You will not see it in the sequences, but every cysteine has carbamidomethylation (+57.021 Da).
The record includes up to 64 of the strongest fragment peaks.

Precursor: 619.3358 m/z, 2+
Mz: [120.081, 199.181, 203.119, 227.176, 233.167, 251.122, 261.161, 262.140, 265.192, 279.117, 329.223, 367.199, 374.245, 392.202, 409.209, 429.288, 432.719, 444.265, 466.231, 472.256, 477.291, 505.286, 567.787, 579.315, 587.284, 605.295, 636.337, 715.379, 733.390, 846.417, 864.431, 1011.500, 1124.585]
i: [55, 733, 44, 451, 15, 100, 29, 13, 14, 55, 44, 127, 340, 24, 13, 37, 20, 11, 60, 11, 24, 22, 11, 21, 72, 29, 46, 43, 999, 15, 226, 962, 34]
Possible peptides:
- LIFMPGLGFDK | near certain, 99%
PTMs: none; Calculated monoisotopic mass: 1236.6577 Da; Error: -0.5 ppm; Protein: 5-formyltetrahydrofolate cyclo-ligase (MTHFS, P49914)
Identified fragments:
F immonium 120.081
a2 199.181
b2 227.176
internal IF-CO 233.167
internal FM-CO 251.122
internal IF 261.161
y2 262.140
internal FM 279.117
y7^2+ 367.199
b3 374.245
internal IFM 392.202
y3 409.209
y8^2+ 432.719
y4 466.231
internal PGLGF 472.256
a4 477.291
b4 505.286
y5 579.315
internal PGLGFD 587.284
y6 636.337
y7-H2O 715.379
y7 733.390
y8-H2O 846.417
y8 864.431
y9 1011.500
y10 1124.585

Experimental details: The sample material stems from Homo sapiens. The experiment used HCD for fragmentation.